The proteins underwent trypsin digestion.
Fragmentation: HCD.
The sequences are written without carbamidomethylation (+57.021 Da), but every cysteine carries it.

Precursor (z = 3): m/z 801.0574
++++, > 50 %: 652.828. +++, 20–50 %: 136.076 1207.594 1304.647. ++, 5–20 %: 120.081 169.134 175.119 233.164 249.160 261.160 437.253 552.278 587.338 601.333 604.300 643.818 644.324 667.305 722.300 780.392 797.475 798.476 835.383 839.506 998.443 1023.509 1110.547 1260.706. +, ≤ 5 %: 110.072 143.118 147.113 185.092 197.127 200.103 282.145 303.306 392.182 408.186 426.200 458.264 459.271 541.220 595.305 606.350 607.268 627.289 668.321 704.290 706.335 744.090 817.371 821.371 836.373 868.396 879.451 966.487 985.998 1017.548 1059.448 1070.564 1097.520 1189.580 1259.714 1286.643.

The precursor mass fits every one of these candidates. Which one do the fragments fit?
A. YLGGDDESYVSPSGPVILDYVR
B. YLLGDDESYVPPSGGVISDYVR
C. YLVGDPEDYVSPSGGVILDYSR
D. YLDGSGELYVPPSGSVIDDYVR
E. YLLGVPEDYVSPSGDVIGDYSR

D, peptide YLDGSGELYVPPSGSVIDDYVR. Matches among the b and y ions: 3 for A, 3 for B, 1 for C, 18 for D and 1 for E.

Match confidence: 99%
Annotated peaks: y1 at 175.119; y3 at 437.253; y4 at 552.278; y5 at 667.305; y6 at 780.392; y7 at 879.451; y8 at 966.487; y9 at 1023.509; y10 at 1110.547; y11 at 1207.594; y11 2+ at 604.300; y12 at 1304.647; y12 2+ at 652.828; b3 at 392.182; b7 at 722.300; b8 at 835.383; b9 at 998.443; b10 at 1097.520; y11-H2O at 1189.580; y12-H2O at 1286.643; y12-H2O 2+ at 643.818; b7-H2O at 704.290; b8-H2O at 817.371; a2 at 249.160; internal VP-CO at 169.134; internal PS at 185.092; internal VP at 197.127; internal PPS at 282.145; internal PPSGS at 426.200; immonium Y at 136.076; y12-H2O 2+ M+1 at 644.324